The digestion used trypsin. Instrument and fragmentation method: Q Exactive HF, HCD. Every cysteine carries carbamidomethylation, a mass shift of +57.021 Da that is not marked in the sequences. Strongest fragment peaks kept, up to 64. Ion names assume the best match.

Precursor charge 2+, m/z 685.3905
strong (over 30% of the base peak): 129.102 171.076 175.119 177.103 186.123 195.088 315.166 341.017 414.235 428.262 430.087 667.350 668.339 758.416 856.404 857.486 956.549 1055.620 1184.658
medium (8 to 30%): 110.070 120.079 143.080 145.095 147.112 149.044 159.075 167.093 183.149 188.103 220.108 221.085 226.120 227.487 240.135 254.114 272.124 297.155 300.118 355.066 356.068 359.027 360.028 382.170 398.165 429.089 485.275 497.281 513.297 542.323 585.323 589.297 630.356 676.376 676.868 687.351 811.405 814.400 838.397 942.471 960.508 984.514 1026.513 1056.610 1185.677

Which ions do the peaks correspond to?
mz,ion
175.12,y1
630.36,y5
758.42,y6
857.49,y7
956.55,y8
1055.62,y9
1184.66,y10
186.12,b2
315.17,b3
414.24,b4
513.30,b5
485.28,y4-NH3
297.16,b3-H2O

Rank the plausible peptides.
GKEVVVQQEVVR
Chance of being right: 99%

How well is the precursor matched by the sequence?
The mass error is -4.4 ppm, as the calculated m/z is 685.3935.

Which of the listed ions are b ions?
b2, b3, b4 and b5.

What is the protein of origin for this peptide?
Periplakin (PPL, F1N2K8), residues 1458 to 1469.

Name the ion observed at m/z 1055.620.
m/z 1055.620 is identified as y9, representing the last 9 residues (VVVQQEVVR), charge 1+.